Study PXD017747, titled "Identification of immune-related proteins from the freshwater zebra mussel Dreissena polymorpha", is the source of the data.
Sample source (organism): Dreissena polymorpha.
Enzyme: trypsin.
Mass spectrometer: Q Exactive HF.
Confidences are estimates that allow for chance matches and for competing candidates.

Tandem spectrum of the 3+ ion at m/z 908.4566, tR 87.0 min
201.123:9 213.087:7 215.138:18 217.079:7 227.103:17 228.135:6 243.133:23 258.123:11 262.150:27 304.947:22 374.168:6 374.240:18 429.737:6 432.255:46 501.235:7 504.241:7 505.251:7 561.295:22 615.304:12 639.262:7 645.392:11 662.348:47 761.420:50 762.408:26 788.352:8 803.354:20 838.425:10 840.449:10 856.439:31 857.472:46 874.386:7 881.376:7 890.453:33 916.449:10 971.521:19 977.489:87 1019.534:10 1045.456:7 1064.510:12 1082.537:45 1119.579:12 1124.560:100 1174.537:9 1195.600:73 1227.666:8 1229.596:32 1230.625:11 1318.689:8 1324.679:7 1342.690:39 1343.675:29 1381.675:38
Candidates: {"ELLAKGEDPEFLWAFSEVTEGISR": "99%"}
Chemical formula: C124H187N29O40
Calculated mass: 2722.3490 Da
Precursor error: -0.4 ppm
Matched intensity: 70%
Backbone bonds with an ion: 14 of 23
Source protein: EF-hand domain-containing protein (DPMN_034142, A0A9D4M6Z6)
Protein positions: 88-111
Species: Dreissena polymorpha
Precursor neutral mass: 2722.348 Da
Ion assignments:
mz,ion
262.150,y2
432.255,y4
561.295,y5
662.348,y6
761.420,y7
890.453,y8
977.489,y9
1124.560,y10
1195.600,y11
1381.675,y12
243.133,b2
856.439,b8
1082.537,b10
1229.596,b11
615.304,b11^2
1342.690,b12
838.425,b8-18
1064.510,b10-18
1324.679,b12-18
215.138,a2
201.123,internal VT
213.087,internal DP
227.103,internal PE
258.123,internal WA
374.168,internal PEF